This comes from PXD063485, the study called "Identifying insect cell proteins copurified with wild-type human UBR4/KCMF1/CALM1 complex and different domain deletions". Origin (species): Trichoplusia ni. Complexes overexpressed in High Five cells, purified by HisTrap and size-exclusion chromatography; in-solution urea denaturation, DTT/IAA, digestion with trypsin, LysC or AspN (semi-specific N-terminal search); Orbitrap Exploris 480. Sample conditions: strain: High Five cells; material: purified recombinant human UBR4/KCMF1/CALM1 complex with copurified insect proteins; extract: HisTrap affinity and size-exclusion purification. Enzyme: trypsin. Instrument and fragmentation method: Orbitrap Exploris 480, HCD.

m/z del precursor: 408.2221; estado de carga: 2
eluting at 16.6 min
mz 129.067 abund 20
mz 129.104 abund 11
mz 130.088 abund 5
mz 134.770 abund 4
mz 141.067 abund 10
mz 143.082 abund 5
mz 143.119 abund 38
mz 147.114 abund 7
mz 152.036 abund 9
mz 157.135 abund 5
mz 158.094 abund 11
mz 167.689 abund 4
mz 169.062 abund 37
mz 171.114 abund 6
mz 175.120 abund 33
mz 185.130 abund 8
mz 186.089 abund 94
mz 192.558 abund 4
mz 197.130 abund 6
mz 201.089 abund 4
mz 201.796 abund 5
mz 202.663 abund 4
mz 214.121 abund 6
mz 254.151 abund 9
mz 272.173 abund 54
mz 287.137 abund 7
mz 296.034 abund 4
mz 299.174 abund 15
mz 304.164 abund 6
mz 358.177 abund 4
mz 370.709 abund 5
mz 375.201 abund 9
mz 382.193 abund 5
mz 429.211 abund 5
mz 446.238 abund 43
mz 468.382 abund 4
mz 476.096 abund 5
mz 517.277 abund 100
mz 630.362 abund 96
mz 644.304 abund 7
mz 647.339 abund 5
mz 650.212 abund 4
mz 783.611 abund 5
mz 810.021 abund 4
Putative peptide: GQLAAAER (prob. 0.99)
Modifications: none; Elemental formula: C33H58N12O12; Monoisotopic mass: 814.4297 Da; Backbone bonds with an ion: 6 of 7; From protein: Kinesin-like protein (LOC113498683, A0A7E5W254); Position in protein: 553-560; Taxon: Trichoplusia ni; Order taken from the database: G1-Q2
Fragment annotation:
mz 129.067 abund 20 ?
mz 129.104 abund 11 ?
mz 130.088 abund 5 ?
mz 134.770 abund 4 ?
mz 141.067 abund 10 ?
mz 143.082 abund 5 AA internal
mz 143.119 abund 38 ?
mz 147.114 abund 7 ?
mz 152.036 abund 9 ?
mz 157.135 abund 5 LA-CO internal
mz 158.094 abund 11 a2
mz 167.689 abund 4 ?
mz 169.062 abund 37 b2-NH3
mz 171.114 abund 6 ?
mz 175.120 abund 33 y1
mz 185.130 abund 8 LA internal
mz 186.089 abund 94 b2
mz 192.558 abund 4 ?
mz 197.130 abund 6 ?
mz 201.089 abund 4 AE internal
mz 201.796 abund 5 ?
mz 202.663 abund 4 ?
mz 214.121 abund 6 AAA internal
mz 254.151 abund 9 ?
mz 272.173 abund 54 ?
mz 287.137 abund 7 y2-NH3
mz 296.034 abund 4 ?
mz 299.174 abund 15 b3
mz 304.164 abund 6 y2
mz 358.177 abund 4 y3-NH3
mz 370.709 abund 5 y7-H2O^2
mz 375.201 abund 9 y3
mz 382.193 abund 5 ?
mz 429.211 abund 5 y4-NH3
mz 446.238 abund 43 y4
mz 468.382 abund 4 ?
mz 476.096 abund 5 ?
mz 517.277 abund 100 y5
mz 630.362 abund 96 y6
mz 644.304 abund 7 ?
mz 647.339 abund 5 ?
mz 650.212 abund 4 ?
mz 783.611 abund 5 ?
mz 810.021 abund 4 ?